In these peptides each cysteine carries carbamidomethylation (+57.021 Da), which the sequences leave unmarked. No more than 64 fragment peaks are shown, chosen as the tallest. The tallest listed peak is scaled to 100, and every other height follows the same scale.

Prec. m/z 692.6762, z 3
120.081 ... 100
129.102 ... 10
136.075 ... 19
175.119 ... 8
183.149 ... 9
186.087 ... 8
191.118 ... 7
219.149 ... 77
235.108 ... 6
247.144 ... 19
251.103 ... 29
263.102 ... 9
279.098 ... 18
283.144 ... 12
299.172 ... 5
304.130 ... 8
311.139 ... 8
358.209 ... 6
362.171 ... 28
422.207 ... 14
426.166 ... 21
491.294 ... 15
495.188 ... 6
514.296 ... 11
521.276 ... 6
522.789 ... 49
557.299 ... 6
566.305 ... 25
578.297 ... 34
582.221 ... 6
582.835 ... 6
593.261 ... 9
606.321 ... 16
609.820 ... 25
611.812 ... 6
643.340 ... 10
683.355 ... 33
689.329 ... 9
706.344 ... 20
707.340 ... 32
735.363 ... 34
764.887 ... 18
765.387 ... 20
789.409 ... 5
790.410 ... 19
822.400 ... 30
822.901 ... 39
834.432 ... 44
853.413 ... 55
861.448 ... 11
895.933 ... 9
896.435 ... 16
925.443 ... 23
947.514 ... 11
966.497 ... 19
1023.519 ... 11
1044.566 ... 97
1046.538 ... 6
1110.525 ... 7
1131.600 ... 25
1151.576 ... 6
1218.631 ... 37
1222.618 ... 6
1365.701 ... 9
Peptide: KTTM(+15.99)DLFLGQAFEGVM(+15.99)QK - 0.99
Chemical formula: C91H146N22O29S2; Monoisotopic mass: 2075.0067 Da; Error: +0.0 ppm; Intensity explained: 33%; Bonds covered: 11 of 17; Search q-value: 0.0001; Species: Pisum sativum; Observed mass: 2075.007 Da; Order not fixed by the main ion series: K1-D5, M16-K18
Ions assigned: 422.207 = y(3)+, 521.276 = y(4)+, 578.297 = y(5)+, 707.340 = y(6)+, 925.443 = y(8)+, 1110.525 = y(10)+, 593.261 = b(5)+, 706.344 = b(6)+, 853.413 = b(7)+, 966.497 = b(8)+, 1023.519 = b(9)+, 1151.576 = b(10)+, 1222.618 = b(11)+, 611.812 = b(11)++, 129.102 = y(1)-H2O+, 358.209 = y(3)-CH4SO+, 514.296 = y(5)-CH4SO+, 643.340 = y(6)-CH4SO+, 790.410 = y(7)-CH4SO+, 861.448 = y(8)-CH4SO+, 299.172 = internal LGQ, 304.130 = internal GVM(+15.99), 120.081 = imm(F)

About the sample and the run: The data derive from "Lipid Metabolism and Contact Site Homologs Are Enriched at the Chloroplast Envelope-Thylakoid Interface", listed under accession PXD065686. The sample was obtained from Lathyrus oleraceus. Conditions of this sample: material: chloroplast membrane fraction; extract: sucrose gradient membrane fraction, in-gel tryptic digest. For digestion, trypsin was used. Instrument = Orbitrap Eclipse.